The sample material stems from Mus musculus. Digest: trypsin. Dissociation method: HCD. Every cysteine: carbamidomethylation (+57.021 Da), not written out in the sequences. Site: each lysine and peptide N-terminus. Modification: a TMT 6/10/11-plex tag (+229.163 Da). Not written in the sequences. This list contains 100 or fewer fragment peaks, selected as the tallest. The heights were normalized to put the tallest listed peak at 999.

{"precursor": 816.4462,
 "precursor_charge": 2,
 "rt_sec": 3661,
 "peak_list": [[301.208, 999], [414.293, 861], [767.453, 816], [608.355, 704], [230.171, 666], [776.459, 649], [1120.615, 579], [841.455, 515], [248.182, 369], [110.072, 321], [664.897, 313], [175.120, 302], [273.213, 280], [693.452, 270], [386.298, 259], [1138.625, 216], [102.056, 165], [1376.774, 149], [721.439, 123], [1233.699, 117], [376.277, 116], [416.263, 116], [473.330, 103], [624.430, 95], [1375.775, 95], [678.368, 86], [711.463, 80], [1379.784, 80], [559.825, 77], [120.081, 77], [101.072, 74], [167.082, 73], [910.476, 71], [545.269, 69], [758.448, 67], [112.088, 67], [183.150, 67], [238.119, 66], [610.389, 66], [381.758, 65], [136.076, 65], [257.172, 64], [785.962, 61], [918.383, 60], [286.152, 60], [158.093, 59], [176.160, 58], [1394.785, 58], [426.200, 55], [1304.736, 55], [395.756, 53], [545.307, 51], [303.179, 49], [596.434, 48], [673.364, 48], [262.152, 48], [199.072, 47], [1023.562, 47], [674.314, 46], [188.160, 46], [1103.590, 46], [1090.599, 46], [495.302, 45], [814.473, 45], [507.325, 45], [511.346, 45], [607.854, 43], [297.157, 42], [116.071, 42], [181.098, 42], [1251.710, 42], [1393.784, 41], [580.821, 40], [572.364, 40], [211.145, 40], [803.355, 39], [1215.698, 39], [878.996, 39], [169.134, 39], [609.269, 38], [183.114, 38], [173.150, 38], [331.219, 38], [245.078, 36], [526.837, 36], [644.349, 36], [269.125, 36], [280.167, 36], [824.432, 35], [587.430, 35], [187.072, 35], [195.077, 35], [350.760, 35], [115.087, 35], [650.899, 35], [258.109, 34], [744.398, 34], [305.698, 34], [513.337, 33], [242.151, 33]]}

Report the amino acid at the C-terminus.
R, that is, arginine.

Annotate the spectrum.
  175.120 y1
  303.179 y2
  416.263 y3
  545.307 y4
  673.364 y5
  744.398 y6
  841.455 y7
  301.208 b1
  414.293 b2
  511.346 b3
  624.430 b4
  158.093 y1-NH3
  286.152 y2-NH3
  824.432 y7-NH3
  910.476 y8-H3PO4
  1023.562 y9-H3PO4
  1120.615 y10-H3PO4
  1233.699 y11-H3PO4
  693.452 b5-H3PO4
  273.213 a1
  386.298 a2
  596.434 a4
  767.453 prec-H3PO4^2
  183.150 LP-CO internal
  211.145 LP internal
  242.151 LQ internal
  258.109 QE internal
  297.157 PAQ internal
  426.200 PAQE internal
  101.072 imm. Q
  102.056 imm. E
  112.088 imm. R-NH3
  230.171 whole tag

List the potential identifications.
ALPLS[Phospho]PAQELQR 0.99

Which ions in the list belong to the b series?
b1, b2, b3 and b4.

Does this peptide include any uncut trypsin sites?
It has none.